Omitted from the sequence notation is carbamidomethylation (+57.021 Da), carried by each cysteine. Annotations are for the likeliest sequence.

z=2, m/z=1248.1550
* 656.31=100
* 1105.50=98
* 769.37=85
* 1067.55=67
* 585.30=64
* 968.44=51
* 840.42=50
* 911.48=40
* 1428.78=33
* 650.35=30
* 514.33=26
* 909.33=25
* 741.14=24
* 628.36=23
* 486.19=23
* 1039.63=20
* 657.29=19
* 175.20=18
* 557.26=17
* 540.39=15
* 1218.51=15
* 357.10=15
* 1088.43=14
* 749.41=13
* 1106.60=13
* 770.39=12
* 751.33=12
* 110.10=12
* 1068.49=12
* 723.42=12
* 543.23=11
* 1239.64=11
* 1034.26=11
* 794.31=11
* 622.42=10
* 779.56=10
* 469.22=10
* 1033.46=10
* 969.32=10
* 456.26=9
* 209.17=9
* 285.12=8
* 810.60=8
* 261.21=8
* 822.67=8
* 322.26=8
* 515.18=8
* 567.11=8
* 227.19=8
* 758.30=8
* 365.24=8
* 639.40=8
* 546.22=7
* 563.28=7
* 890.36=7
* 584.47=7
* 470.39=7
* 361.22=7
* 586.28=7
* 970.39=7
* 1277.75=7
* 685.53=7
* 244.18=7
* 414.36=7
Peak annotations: 261.21 = y(2), 563.28 = y(5), 650.35 = y(6), 749.41 = y(7), 909.33 = y(8), 1105.50 = y(10), 1218.51 = y(11), 1428.78 = y(13), 514.33 = b(5), 585.30 = b(6), 656.31 = b(7), 769.37 = b(8), 840.42 = b(9), 911.48 = b(10), 968.44 = b(11), 1067.55 = b(12), 1277.75 = b(14), 244.18 = y(2)-NH3, 546.22 = y(5)-NH3, 1088.43 = y(10)-NH3, 567.11 = b(6)-H2O, 751.33 = b(8)-H2O, 486.19 = a(5), 557.26 = a(6), 628.36 = a(7), 110.10 = immonium H, 515.18 = b(5) isotope, 586.28 = b(6) isotope, 657.29 = b(7) isotope, 770.39 = b(8) isotope, 969.32 = b(11) isotope, 1068.49 = b(12) isotope, 1106.60 = y(10) isotope
Assignment: TGAFHAAIAAGVPIIPVCVSNTSNK
Chance of being right: 0.99
Other possibilities: nothing close
Chemical formula: C110H179N31O33S; Matched intensity: 74%; Neutral mass: 2494.295 Da

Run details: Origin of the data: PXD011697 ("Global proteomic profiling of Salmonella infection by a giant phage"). The digesting enzyme was trypsin. Instrument = Orbitrap Fusion Lumos. Expect fragment mass errors of up to 0.5 m/z.